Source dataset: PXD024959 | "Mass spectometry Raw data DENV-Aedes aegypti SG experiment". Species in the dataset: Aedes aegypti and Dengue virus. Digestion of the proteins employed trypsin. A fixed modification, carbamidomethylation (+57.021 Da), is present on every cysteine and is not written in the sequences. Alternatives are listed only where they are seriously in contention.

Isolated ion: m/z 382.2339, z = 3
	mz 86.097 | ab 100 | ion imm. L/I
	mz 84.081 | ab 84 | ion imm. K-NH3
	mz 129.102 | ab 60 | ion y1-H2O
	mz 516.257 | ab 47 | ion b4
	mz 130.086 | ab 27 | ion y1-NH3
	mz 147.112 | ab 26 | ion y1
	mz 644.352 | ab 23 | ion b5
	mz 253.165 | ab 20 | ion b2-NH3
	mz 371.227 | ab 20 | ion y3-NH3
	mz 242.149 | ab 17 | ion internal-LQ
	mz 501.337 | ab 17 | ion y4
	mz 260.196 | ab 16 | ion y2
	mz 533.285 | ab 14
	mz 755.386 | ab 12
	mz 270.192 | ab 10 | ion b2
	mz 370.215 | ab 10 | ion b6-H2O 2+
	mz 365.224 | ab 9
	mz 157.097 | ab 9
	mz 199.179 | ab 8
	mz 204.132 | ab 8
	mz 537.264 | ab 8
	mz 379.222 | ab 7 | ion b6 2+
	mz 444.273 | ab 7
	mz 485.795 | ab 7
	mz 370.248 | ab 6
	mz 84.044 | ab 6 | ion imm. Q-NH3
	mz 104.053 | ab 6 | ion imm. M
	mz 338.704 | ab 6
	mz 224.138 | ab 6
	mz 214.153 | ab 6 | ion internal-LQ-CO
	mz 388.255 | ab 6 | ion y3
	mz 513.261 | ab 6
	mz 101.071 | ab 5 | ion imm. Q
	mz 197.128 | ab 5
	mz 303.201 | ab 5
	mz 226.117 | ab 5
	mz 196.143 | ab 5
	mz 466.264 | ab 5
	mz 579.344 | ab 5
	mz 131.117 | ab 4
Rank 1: LRMDKLQLK
How sure: 0.99
Other contenders: none close
Modifications: none; Precursor mass error: +0.1 ppm; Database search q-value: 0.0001; Measured neutral mass: 1143.680 Da; Residues the ladder does not order: L1-R2, M3-D4